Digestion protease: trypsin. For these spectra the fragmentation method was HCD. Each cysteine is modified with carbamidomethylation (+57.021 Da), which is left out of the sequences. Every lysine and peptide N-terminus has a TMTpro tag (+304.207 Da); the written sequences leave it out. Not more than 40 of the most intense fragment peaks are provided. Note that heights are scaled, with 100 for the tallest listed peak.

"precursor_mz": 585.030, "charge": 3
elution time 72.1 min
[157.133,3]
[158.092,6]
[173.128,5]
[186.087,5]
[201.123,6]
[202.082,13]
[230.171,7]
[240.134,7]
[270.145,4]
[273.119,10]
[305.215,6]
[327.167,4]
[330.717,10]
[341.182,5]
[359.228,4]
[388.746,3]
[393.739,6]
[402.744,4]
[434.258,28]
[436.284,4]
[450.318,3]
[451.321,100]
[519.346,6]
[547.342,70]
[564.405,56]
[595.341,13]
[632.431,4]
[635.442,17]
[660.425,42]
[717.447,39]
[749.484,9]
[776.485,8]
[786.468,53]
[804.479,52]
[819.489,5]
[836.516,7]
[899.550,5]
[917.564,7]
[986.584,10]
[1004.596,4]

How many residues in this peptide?
11 amino acid residues.

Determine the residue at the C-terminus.
The residue is lysine (K).

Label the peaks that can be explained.
y_1 (451.321), y_2 (564.405), y_3 (635.442), y_4 (749.484), y_5 (836.516), b_1 (434.258), b_2 (547.342), b_3 (660.425), b_4 (717.447), b_5 (804.479), b_6 (917.564), b_7 (1004.596), y_5-NH3 (819.489), b_5-H2O (786.468), b_6-H2O (899.550), b_7-H2O (986.584), a_2 (519.346), a_3 (632.431), a_5 (776.485), int NA-CO (158.092), int SL-CO (173.128), int NA (186.087), int SL (201.123), int SN (202.082), int SNA (273.119), cleaved tag (305.215)

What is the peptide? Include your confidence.
EIIGSLSNAIK [0.99]

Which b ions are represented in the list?
b1, b2, b3, b4, b5, b6 and b7.

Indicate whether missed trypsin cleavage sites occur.
Missed sites: 0.